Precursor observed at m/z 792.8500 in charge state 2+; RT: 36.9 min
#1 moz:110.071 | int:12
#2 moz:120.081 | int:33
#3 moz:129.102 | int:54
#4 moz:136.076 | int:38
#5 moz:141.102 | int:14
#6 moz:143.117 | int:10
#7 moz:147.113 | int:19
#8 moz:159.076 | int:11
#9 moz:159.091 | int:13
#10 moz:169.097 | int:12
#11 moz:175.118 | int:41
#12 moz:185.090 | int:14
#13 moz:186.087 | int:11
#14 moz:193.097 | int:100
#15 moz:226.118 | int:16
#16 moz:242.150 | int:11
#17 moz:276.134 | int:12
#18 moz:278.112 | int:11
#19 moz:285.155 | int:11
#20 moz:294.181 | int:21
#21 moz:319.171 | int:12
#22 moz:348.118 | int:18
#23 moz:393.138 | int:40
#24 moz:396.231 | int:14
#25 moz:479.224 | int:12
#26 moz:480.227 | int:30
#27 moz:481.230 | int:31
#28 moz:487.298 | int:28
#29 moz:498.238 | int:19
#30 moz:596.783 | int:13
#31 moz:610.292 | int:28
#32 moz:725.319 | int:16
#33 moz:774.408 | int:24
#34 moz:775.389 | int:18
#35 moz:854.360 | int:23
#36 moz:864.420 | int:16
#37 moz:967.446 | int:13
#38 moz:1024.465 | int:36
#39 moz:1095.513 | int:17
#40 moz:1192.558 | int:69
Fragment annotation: y1 (175.118), y3 (319.171), y5 (610.292), y6 (725.319), y7 (854.360), y8 (967.446), y9 (1024.465), y11 (1192.558), y11^2+ (596.783), b2 (278.112), b3 (393.138), a1 (193.097), int PA-CO (141.102), int PA (169.097), int QG (186.087), int PAG (226.118), int AGL (242.150), immonium Y (136.076)
Best match: [+57.0215]-YGDPAGLEDYQGSR - 70%
Neutral mass: 1583.685 Da

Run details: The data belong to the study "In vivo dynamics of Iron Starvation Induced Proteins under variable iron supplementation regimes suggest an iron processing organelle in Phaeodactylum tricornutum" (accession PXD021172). The sample derives from Phaeodactylum tricornutum. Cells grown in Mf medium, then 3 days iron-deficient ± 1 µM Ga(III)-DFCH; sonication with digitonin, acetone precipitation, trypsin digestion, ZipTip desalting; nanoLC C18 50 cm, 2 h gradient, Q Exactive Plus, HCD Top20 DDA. Proteins were proteolysed with trypsin. The data come from Q Exactive Plus.